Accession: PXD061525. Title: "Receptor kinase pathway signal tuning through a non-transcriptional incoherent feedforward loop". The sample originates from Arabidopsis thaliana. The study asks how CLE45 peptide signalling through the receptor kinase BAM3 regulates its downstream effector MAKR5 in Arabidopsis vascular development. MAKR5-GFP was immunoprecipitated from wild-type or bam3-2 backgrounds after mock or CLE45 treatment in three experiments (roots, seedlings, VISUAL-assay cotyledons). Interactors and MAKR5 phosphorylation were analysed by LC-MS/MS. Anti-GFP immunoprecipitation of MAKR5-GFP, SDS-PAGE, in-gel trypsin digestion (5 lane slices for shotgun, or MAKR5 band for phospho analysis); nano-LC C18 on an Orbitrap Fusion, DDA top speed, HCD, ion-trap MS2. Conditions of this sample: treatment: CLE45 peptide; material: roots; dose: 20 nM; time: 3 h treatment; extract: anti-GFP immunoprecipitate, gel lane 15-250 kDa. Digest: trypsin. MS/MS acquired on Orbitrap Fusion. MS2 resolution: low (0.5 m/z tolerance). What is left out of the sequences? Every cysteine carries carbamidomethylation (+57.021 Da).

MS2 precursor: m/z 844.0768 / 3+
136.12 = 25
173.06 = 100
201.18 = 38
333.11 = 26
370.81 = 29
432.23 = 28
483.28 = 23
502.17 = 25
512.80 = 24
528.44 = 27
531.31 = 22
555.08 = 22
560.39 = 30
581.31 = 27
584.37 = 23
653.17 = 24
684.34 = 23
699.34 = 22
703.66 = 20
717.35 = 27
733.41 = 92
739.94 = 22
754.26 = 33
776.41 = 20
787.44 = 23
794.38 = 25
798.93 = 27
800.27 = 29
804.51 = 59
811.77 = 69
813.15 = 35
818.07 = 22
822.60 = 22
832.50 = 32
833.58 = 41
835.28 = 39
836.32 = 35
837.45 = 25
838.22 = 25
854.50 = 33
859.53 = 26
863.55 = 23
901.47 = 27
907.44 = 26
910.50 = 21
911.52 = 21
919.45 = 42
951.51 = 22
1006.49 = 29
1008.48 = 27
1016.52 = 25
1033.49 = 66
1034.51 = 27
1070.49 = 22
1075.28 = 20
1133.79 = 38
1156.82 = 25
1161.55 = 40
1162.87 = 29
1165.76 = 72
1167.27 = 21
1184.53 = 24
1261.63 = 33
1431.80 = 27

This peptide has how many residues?
24 residues long.

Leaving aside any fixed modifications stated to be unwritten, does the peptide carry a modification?
Yes, as follows: oxidation on M5.

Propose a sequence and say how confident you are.
SLGDM[Oxidation]NDNHVGIDINSVDSVVSVK
Match probability: 0.99
Alternatives: none

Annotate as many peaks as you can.
173.06 = a2, 733.41 = y7, 1165.76 = y22(2+), 1033.49 = y10, 919.45 = y9, 835.28 = a8, 201.18 = b2, 1261.63 = y12, 832.50 = y8, 1006.49 = y19(2+), 432.23 = y4, 1034.51 = y10 13C, 1431.80 = y14, 901.47 = y9-H2O, 333.11 = y3, 838.22 = prec-H2O(3+), 1016.52 = y10-NH3, 502.17 = b5-H2O, 1070.49 = y20-H2O(2+), 531.31 = y5